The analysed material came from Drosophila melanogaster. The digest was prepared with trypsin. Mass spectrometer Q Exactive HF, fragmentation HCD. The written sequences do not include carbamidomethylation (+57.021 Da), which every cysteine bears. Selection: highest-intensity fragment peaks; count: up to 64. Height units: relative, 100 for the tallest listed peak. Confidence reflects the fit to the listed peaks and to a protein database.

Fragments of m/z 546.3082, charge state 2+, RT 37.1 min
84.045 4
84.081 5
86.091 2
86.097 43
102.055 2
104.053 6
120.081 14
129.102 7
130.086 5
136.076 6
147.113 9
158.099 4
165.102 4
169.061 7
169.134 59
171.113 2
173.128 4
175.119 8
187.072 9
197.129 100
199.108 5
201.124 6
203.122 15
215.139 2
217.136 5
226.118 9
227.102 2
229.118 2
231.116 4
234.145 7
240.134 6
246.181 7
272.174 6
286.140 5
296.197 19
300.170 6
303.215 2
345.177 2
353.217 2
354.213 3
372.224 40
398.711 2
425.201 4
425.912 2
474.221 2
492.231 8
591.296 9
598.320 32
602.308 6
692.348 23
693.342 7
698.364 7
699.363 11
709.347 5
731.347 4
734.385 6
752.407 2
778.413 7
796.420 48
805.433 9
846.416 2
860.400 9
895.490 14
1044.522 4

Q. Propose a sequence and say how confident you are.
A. PVVPTPEPQK 99%

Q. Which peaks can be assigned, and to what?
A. y_1 (147.113), y_3 (372.224), y_5 (598.320), y_6 (699.363), y_7 (796.420), y_7²⁺ (398.711), y_8 (895.490), b_2 (197.129), b_3 (296.197), y_1-H2O (129.102), y_1-NH3 (130.086), y_3-H2O (354.213), y_7-H2O (778.413), a_2 (169.134), int(PT-CO) (171.113), int(PT) (199.108), int(PQ) (226.118), int(PE) (227.102), int(PTPE) (425.201), imm. E-H2O (84.045), imm. K-NH3 (84.081), imm. E (102.055)

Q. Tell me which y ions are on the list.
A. y1, y3, y5, y6, y7 and y8.

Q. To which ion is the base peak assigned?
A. That peak, m/z 197.129, is b_2: the first 2 residues (PV), charge 1+.